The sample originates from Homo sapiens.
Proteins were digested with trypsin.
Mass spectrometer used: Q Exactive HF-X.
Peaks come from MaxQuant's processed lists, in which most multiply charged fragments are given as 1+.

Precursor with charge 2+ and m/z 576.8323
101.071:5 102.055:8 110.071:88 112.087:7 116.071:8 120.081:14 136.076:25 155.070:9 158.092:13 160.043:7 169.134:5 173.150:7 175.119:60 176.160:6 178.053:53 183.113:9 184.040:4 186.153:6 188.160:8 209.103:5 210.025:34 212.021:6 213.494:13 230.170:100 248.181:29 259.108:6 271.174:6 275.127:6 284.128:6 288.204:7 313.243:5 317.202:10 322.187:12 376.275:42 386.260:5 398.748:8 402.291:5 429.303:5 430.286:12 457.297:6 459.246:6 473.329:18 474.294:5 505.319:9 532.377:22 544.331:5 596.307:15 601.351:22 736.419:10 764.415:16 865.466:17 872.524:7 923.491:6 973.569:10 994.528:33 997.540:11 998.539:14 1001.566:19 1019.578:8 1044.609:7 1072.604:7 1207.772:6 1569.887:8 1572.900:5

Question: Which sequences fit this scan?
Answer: (+229.16)-GGISGYTLR
P(correct): 99%

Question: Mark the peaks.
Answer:
- 230.17: intact tag
- 175.12: y1+
- 136.08: imm(Y)
- 601.35: b5+
- 865.47: b7+
- 764.42: b6+
- 158.09: y1-NH3+
- 736.42: a6+
- 288.20: y2+
- 112.09: imm(R-NH3)
- 457.30: b3+
- 271.17: y2-NH3+
- 429.30: a3+
- 544.33: b4+

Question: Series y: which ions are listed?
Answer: y1 and y2.

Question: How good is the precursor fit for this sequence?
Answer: Since the calculated m/z is 576.8324, the error works out to -0.1 ppm.

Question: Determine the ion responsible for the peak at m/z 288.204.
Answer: m/z: 288.204 | Ion: y2+ | Description: the last 2 residues (LR), charge 1+